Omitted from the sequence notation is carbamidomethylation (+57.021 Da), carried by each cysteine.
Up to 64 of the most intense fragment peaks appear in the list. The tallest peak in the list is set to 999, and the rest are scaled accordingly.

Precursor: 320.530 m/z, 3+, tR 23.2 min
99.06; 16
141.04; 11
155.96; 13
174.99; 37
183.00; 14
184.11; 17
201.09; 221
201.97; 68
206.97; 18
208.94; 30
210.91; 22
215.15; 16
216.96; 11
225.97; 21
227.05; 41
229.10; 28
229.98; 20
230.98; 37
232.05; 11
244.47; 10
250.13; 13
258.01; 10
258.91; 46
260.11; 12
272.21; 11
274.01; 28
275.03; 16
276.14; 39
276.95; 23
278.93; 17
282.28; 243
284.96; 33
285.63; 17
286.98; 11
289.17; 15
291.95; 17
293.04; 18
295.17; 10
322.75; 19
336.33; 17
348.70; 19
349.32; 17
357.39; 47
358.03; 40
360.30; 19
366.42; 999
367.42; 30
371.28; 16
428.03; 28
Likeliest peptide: DISKRKGR, 99%
Modified residues: none
Formula: C39H74N16O12
Monoisotopic mass: 958.5672 Da
Intensity explained: 61%
Protein: Vacuolar transporter chaperone complex subunit 4 (vtc4, P78810)
Residues the ladder does not order: S3-G7
Peaks accounted for: [(174.99, "y1"), (201.09, "a2 or b5+++"), (229.10, "b2"), (282.28, "y7+++"), (366.42, "y6++")]

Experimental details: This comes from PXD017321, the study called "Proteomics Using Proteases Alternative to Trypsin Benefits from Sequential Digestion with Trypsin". The sample derives from Schizosaccharomyces pombe OY26. Recorded for this sample: strain: oy26; material: whole cell lysate; extract: in-gel digest with AspN. Proteins were digested with Asp-N. Setup: LTQ Orbitrap Elite, CID. Fragment m/z values are accurate only to about 0.5.